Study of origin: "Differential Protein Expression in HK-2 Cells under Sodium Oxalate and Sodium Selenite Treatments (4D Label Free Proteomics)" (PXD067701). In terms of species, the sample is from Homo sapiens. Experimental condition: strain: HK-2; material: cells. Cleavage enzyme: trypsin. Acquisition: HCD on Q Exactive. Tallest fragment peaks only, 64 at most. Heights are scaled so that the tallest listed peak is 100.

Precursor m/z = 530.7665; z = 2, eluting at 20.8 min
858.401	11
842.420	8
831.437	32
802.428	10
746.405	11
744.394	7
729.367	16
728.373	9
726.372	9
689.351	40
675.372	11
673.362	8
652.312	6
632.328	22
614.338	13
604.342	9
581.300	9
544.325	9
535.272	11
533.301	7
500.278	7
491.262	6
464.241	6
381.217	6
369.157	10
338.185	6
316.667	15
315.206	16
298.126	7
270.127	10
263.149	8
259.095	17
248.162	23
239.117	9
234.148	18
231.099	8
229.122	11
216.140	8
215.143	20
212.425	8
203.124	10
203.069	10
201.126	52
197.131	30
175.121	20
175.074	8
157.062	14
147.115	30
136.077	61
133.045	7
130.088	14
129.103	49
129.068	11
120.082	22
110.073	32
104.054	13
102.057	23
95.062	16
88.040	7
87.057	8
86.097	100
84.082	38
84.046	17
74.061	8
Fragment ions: 84.046: E-H2O immonium, 86.097: L/I immonium, 102.057: a1, 133.045: C(cam) immonium, 175.121: y1, 231.099: a2, 259.095: b2, 316.667: y5^2+, 535.272: y4, 632.328: y5, 689.351: y6, 726.372: b7, 802.428: y7
Call: EEIGPSIC[Carbamidomethyl]R
Estimated probability: 0.99
Mods: carbamidomethylation on C8 | Chemical formula: C43H73N13O16S | Calculated mass: 1059.5019 Da | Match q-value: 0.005 | Taxon: Homo sapiens | Neutral mass: 1059.518 Da | Specificity: one end was not made by the enzyme | Residues the ladder does not order: S6-I7